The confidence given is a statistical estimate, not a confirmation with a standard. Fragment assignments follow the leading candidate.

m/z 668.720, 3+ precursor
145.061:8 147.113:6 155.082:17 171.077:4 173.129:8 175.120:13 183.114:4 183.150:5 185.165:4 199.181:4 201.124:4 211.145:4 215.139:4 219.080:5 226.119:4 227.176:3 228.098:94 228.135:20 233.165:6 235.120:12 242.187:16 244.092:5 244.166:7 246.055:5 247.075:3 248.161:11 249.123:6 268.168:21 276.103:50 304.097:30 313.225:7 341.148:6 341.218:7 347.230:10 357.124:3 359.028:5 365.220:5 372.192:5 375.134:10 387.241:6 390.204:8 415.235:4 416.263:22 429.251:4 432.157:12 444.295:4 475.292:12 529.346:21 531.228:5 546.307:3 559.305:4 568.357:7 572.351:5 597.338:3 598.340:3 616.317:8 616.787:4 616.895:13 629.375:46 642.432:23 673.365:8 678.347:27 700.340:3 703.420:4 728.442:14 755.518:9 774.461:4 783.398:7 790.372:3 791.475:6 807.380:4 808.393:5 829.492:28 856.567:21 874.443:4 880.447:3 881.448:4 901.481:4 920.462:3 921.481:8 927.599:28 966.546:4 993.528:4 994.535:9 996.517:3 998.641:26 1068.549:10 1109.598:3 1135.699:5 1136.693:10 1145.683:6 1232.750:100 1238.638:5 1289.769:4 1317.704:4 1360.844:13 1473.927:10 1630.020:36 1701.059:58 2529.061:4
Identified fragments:
145.061,a1
175.120,y1
199.181,LL-28 internal
215.139,TL internal
227.176,LL internal
228.135,AGV internal
235.120,PH internal
242.187,LK internal
276.103,a2
304.097,b2
341.218,AGVL internal
357.124,b3-18
375.134,b3
416.263,y4
432.157,b4
529.346,y5
531.228,b5
568.357,y11^2
616.317,b12-18^2
642.432,y6
755.518,y7
856.567,y8
927.599,y9
998.641,y10
1135.699,y11
1232.750,y12
1360.844,y13
1473.927,y14
1630.020,y16
1701.059,y17
Top candidate: D(+57.02)MAGVLKPHAATLLIGAIR (prob. 45%); or DM(+57.02)AGVLKPHAATLLIGAIR (prob. 20%); or (+57.02)-DMAGVLKPHAATLLIGAIR (prob. 10%)
Observed mass: 2003.138 Da

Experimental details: The sample was taken from Sordaria macrospora. Sample conditions: material: mycelium; medium: Sordaria Westergaard's medium with 50 nM biotin and 40 mg/L arginine; time: 4 days growth; treatment: biotin boost 10 µM, 30 min; extract: biotin affinity purification (Strep-Tactin). The peptides result from digestion with trypsin. Spectrometer: Q Exactive HF. The software merged each recognised isotope cluster into one peak at charge 1.